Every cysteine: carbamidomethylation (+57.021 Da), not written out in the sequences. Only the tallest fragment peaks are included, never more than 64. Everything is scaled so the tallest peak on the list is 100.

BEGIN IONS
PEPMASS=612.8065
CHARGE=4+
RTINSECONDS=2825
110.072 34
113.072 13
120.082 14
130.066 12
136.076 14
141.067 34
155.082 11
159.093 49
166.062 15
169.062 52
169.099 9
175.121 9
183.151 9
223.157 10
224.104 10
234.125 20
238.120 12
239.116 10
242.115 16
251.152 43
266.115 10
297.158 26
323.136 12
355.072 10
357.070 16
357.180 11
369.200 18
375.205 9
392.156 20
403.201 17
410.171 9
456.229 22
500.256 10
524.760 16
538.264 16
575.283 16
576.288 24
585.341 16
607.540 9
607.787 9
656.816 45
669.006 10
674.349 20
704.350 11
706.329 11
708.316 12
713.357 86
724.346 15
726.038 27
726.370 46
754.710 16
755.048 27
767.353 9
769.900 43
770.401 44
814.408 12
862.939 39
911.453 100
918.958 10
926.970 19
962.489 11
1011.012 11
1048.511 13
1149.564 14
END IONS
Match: [+42.0106]-SGPGSPAQWLLYTHPTHSWQR (prob. 99%)
Modifications: acetylation on the N-terminus; Calculated mass: 2447.1771 Da; Mass error: +8.1 ppm; Matched intensity: 65%; Backbone bonds with an ion: 13 of 20; Order taken from the database: S1-G2, P3-S5, P15-T16, S18-Q20
Ion assignments: [(110.072, "imm(H)"), (136.076, "imm(Y)"), (155.082, "int. GP"), (159.093, "imm(W)"), (169.062, "b2-H2O"), (169.099, "int. PA"), (175.121, "y1"), (224.104, "int. PGS-H2O"), (239.116, "int. TH"), (242.115, "int. PGS"), (266.115, "b3-H2O"), (297.158, "int. PAQ"), (323.136, "b4-H2O"), (357.180, "y5++"), (410.171, "b5-H2O"), (456.229, "y7++"), (524.760, "y8++"), (538.264, "int. PGSPAQ"), (575.283, "y9++"), (576.288, "y4"), (656.816, "y10++"), (674.349, "y16+++"), (704.350, "y11-H2O++"), (713.357, "y5"), (754.710, "y19+++"), (755.048, "y19+++ isotope"), (769.900, "y12++"), (770.401, "y12++ isotope"), (862.939, "y13++"), (911.453, "y7"), (926.970, "y14++"), (962.489, "y15++"), (1011.012, "y16++"), (1048.511, "y8"), (1149.564, "y9")]

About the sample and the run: Organism: Homo sapiens. Protease used: trypsin. Acquired with HCD fragmentation.